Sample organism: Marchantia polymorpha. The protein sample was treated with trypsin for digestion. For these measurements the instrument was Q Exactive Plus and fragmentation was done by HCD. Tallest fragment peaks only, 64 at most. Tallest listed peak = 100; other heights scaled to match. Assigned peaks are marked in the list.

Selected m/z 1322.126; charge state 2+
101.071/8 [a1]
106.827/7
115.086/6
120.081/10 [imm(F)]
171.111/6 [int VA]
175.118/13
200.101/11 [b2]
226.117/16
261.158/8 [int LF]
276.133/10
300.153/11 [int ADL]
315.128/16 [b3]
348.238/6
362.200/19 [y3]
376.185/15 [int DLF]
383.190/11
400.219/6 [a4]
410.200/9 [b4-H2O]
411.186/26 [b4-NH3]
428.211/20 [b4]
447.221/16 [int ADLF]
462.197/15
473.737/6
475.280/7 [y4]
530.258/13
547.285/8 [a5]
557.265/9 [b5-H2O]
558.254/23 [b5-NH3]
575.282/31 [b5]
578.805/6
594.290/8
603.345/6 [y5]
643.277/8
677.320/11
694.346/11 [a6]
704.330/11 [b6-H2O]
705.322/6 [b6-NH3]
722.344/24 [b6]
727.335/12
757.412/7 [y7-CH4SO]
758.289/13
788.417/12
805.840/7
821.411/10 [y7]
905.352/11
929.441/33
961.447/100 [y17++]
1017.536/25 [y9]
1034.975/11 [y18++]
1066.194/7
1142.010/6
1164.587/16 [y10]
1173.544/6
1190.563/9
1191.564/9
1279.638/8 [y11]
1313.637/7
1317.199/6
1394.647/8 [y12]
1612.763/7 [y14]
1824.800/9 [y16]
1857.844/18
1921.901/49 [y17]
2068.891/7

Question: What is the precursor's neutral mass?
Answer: 2642.237 Da, from (m/z − 1.00728) × 2.

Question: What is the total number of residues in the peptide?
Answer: 23 residues.

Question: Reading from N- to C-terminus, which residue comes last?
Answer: The residue is lysine (K).

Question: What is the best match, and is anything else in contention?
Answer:
1. QADLFFPPDFADDFPVAM(+15.99)QISQK (0.99)